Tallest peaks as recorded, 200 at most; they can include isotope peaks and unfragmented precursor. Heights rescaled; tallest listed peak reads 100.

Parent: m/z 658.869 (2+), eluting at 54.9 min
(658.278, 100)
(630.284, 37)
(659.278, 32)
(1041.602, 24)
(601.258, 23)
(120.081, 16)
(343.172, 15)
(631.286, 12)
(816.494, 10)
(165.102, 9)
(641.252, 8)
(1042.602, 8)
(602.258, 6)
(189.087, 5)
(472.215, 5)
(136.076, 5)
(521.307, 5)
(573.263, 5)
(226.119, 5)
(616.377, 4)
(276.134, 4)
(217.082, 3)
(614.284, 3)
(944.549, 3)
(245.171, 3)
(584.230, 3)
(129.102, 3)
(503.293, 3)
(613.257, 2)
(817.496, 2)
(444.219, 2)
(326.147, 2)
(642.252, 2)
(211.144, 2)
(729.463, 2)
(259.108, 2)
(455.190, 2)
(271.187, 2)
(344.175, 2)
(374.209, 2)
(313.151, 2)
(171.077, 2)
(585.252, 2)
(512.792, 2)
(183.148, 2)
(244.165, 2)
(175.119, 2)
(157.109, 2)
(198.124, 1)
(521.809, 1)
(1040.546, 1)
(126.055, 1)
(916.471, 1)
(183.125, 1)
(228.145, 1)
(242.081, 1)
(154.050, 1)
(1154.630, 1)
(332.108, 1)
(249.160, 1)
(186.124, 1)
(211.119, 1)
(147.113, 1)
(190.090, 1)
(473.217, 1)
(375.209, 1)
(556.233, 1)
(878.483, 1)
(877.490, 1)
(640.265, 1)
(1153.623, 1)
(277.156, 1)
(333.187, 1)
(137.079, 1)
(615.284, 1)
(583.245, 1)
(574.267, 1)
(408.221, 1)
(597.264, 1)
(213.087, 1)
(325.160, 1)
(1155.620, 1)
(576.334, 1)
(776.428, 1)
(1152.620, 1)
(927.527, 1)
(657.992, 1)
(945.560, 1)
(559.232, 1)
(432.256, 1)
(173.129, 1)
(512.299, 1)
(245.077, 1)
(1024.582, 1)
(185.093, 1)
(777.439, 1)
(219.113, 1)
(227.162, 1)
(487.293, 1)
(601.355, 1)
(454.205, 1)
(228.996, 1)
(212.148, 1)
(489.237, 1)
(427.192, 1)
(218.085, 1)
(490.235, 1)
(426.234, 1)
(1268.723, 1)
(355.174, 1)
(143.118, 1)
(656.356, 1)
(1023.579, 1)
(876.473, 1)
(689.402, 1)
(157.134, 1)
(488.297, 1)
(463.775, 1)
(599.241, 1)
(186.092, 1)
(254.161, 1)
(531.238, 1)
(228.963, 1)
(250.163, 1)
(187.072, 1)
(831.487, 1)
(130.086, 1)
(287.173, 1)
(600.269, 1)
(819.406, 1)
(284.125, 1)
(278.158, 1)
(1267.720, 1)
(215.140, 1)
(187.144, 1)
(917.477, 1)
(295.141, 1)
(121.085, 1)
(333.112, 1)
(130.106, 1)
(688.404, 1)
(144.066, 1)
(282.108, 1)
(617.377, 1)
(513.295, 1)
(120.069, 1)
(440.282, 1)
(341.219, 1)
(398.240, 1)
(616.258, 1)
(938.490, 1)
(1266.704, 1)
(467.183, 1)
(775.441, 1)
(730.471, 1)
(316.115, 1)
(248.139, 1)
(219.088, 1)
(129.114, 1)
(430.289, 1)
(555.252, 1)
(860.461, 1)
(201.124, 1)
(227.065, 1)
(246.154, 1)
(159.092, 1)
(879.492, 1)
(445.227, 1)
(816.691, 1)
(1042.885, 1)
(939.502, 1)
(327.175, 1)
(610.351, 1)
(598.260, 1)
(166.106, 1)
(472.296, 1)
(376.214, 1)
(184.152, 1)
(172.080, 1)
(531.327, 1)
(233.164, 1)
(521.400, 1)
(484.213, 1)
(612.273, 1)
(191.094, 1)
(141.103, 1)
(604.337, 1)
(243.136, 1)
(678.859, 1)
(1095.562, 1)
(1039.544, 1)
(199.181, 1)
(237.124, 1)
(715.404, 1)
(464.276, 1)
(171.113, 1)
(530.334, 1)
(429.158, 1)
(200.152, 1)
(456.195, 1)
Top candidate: FQPQSILAVASR
Estimated confidence: very high, 99%
Also possible: -
PTMs: none
Theoretical neutral mass: 1315.7248 Da
Share of listed intensity explained: 21%
Bond coverage: 9 of 11
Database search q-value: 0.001
Residues the ladder does not order: F1-Q2, A10-S11
Annotated peaks:
| m/z | ion |
|---|---|
| 120.081 | imm(F) |
| 121.085 | imm(F) 13C |
| 129.114 | imm(R) |
| 157.109 | y1-H2O |
| 175.119 | y1 |
| 248.139 | a2 |
| 259.108 | b2-NH3 |
| 276.134 | b2 |
| 295.141 | int(PQS-H2O) |
| 313.151 | int(PQS) |
| 333.187 | y3 |
| 355.174 | b3-H2O |
| 426.234 | int(PQSI) |
| 432.256 | y4 |
| 463.775 | y9-H2O++ |
| 464.276 | y9-H2O++ 13C |
| 503.293 | y5 |
| 512.299 | y10-H2O++ |
| 512.792 | y10-NH3++ |
| 513.295 | y10-NH3++ 13C |
| 521.307 | y10++ |
| 521.809 | y10++ 13C |
| 576.334 | y11-H2O++ |
| 610.351 | int(PQSILA) |
| 616.377 | y6 |
| 617.377 | y6 13C |
| 729.463 | y7 |
| 730.471 | y7 13C |
| 816.494 | y8 |
| 817.496 | y8 13C |
| 927.527 | y9-NH3 |
| 944.549 | y9 |
| 945.560 | y9 13C |
| 1024.582 | y10-NH3 |
| 1041.602 | y10 |
| 1042.602 | y10 13C |

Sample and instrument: Conditions of this sample: organism: Metallosphaera javensis; material: whole cells; treatment: none (host monoculture). Proteins were proteolysed with trypsin. MS/MS on Orbitrap Exploris 480, fragmentation by HCD.